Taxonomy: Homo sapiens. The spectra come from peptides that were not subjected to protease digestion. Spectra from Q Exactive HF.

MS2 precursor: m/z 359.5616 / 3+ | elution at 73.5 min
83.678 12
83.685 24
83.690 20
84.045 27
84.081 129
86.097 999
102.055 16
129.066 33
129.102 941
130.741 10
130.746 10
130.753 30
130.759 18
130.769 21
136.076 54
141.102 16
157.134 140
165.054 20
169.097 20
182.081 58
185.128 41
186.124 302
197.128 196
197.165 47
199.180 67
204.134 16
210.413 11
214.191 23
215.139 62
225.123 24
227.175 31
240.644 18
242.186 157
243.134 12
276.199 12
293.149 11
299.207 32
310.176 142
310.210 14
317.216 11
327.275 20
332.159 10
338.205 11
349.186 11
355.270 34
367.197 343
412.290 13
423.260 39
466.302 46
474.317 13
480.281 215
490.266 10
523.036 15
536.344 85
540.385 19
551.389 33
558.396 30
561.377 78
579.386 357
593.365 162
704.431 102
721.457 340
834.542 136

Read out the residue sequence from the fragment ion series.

Neutral mass 1075.663 Da (precursor m/z 359.5616, 3+).

The y-ion series, read from the C-terminus, with a start of 19.018 (water plus a proton):
y1 182.081: +163.063 = Y
y2 310.176: +128.095 = K
y3 367.197: +57.021 = G
y4 480.281: +113.084 = L/I
y5 593.365: +113.084 = L/I
y6 721.457: +128.092 = K
y7 834.542: +113.085 = L/I
From the final y ion to the whole peptide (MH+): 242.13 = maybe E + L/I, or K + N; order not shown

What the steps support is [gap 242.13]LKLLGKY; they leave the rest open. L = Leu or Ile.

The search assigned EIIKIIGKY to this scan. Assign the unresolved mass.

242.13 = EI (calculated 242.127)
Peptide mass: 1075.664 Da (calculated).

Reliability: 99%
Peak assignments:
84.045 E-H2O immonium
84.081 K-NH3 immonium
86.097 L/I immonium
102.055 a_1
136.076 Y immonium
182.081 y_1
186.124 int GK
199.180 int II-CO
214.191 int IK-CO
215.139 a_2
225.123 b_2-H2O
227.175 int II
240.644 y_4++
242.186 int IK
243.134 b_2
293.149 y_2-NH3
299.207 int IGK
310.176 y_2
338.205 b_3-H2O
349.186 y_3-H2O
355.270 int IIK
367.197 y_3
412.290 int KIIG
466.302 b_4-H2O
474.317 y_8++
480.281 y_4
579.386 b_5-H2O
593.365 y_5
704.431 y_6-NH3
721.457 y_6
834.542 y_7